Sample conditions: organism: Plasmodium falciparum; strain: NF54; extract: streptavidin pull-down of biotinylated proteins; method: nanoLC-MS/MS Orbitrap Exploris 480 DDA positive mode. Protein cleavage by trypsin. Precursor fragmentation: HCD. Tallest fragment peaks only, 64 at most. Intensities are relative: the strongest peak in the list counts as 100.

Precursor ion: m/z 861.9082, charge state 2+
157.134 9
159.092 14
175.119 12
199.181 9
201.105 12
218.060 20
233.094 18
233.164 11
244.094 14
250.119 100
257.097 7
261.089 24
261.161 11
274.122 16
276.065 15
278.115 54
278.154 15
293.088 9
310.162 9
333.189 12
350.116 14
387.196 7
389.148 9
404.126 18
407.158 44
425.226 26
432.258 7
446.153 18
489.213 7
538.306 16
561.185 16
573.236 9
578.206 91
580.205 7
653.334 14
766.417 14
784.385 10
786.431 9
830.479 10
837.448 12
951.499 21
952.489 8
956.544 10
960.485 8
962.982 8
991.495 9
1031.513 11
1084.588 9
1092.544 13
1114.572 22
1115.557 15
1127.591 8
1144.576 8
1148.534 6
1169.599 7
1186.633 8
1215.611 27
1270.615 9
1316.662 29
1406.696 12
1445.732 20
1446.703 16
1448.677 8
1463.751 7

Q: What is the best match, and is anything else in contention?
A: NYETTYNALDIFMK
Estimated confidence: 99%
Close rivals: none in contention

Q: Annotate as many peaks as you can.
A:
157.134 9 n/a
159.092 14 n/a
175.119 12 n/a
199.181 9 n/a
201.105 12 n/a
218.060 20 n/a
233.094 18 n/a
233.164 11 int IF-CO
244.094 14 n/a
250.119 100 a2+
257.097 7 n/a
261.089 24 b2-NH3+
261.161 11 int IF
274.122 16 n/a
276.065 15 n/a
278.115 54 b2+
278.154 15 y2+
293.088 9 n/a
310.162 9 n/a
333.189 12 n/a
350.116 14 n/a
387.196 7 n/a
389.148 9 b3-H2O+
404.126 18 n/a
407.158 44 b3+
425.226 26 y3+
432.258 7 n/a
446.153 18 n/a
489.213 7 n/a
538.306 16 y4+
561.185 16 n/a
573.236 9 n/a
578.206 91 n/a
580.205 7 n/a
653.334 14 y5+
766.417 14 y6+
784.385 10 n/a
786.431 9 n/a
830.479 10 n/a
837.448 12 y7+
951.499 21 y8+
952.489 8 n/a
956.544 10 n/a
960.485 8 n/a
962.982 8 n/a
991.495 9 n/a
1031.513 11 n/a
1084.588 9 n/a
1092.544 13 n/a
1114.572 22 y9+
1115.557 15 n/a
1127.591 8 n/a
1144.576 8 n/a
1148.534 6 n/a
1169.599 7 n/a
1186.633 8 n/a
1215.611 27 y10+
1270.615 9 n/a
1316.662 29 y11+
1406.696 12 n/a
1445.732 20 n/a
1446.703 16 n/a
1448.677 8 n/a
1463.751 7 n/a

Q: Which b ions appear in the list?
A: b2 and b3.

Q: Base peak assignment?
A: The peak at m/z 250.119 is a2+: the first 2 residues (NY), charge 1+, minus CO.